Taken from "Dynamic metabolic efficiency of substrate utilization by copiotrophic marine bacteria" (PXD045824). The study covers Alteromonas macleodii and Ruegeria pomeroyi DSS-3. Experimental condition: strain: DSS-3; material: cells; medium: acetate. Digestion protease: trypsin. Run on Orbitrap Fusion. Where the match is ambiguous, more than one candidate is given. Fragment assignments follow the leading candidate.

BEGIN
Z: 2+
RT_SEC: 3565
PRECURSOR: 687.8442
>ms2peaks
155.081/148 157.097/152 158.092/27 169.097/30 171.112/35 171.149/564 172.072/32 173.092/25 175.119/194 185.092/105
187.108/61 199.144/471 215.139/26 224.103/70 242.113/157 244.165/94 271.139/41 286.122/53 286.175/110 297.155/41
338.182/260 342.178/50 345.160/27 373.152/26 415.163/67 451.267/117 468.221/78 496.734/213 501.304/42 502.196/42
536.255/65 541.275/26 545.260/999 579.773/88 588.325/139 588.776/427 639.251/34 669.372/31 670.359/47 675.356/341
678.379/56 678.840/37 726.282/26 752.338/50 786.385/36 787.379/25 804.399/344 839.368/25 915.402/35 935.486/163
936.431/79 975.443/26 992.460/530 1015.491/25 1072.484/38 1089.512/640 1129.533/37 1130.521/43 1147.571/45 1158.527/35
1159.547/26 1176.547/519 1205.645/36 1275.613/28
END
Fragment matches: 175.119 = y1 +R, 338.182 = y2 +Y, 451.267 = y3 +L, 588.325 = y4 +H, 675.356 = y5 +S, 804.399 = y6 +E, 468.221 = y7++ +M, 992.460 = y8 +G, 496.734 = y8++, 1089.512 = y9 +P, 545.260 = y9++, 1176.547 = y10 +S, 588.776 = y10++, 1275.613 = y11 +V, 199.144 = b2 +VV, 286.175 = b3 +S, 158.092 = y1-NH3, 786.385 = y6-H2O, 975.443 = y8-NH3, 1072.484 = y9-NH3, 536.255 = y9-H2O++, 1158.527 = y10-H2O, 579.773 = y10-H2O++, 171.149 = a2, 678.840 = p-H2O++, 155.081 = int. PG, 157.097 = int. SP-CO, 169.097 = int. VS-H2O, 185.092 = int. SP, 187.108 = int. VS, 224.103 = int. SPG-H2O, 242.113 = int. SPG, 286.122 = int. PGM, 373.152 = int. SPGM, 415.163 = int. PGME, 502.196 = int. PGMES, 639.251 = int. PGMESH
Proposed peptide: VVSPGMESHLYR (99%)
Elemental formula: C60H95N17O18S | Theoretical neutral mass: 1373.6762 Da | Precursor error: -1.7 ppm | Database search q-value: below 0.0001 | Source protein: Flavin-dependent thymidylate synthase (thyX, Q5LTY7) | Position in protein: 24-35 | Taxon: Ruegeria pomeroyi